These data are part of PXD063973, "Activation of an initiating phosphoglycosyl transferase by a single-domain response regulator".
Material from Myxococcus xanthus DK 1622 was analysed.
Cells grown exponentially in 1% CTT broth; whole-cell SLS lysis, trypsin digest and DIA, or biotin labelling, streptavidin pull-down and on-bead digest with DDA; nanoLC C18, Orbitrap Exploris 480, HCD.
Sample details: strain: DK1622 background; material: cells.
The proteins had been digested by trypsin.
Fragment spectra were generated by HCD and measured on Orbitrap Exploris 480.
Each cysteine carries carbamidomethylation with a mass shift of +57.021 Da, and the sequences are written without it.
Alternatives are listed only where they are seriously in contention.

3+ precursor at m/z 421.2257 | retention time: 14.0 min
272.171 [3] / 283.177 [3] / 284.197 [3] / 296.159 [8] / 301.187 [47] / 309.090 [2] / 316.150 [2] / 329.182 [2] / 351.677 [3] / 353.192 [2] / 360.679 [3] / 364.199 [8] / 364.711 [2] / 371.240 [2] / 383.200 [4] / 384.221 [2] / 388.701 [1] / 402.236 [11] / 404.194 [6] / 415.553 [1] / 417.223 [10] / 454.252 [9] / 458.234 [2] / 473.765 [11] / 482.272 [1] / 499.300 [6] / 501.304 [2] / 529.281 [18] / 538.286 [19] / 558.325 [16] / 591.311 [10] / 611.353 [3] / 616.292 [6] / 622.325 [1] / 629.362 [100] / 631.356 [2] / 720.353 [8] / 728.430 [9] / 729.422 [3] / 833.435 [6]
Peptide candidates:
1) SVELLEHAHAR (very high, 99%)
Modified residues: none
Formula: C54H88N18O17
Monoisotopic mass: 1260.6575 Da
Mass error: -1.8 ppm
Matched intensity: 30%
Cleavages seen: 6 of 10
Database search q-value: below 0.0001
Protein's organism: Myxococcus xanthus
Observed mass: 1260.655 Da
Order taken from the database: S1-V2, A8-R11
Annotated peaks:
y4+: 454.252
y5+: 591.311
y5++: 296.159
y6+: 720.353
y6++: 360.679
y7+: 833.435
y7++: 417.223
y8++: 473.765
y9++: 538.286
b3+: 316.150
y6-H2O++: 351.677
y9-H2O++: 529.281
parent-NH3+++: 415.553
Further peaks fit a co-eluting peptide: LVAGVTPGK/2 at m/z 421.26, with b3+ 284.197, y3+ 301.187, y4+ 402.236, y5+ 501.304, y6+ 558.325, y7+ 629.362, y8+ 728.430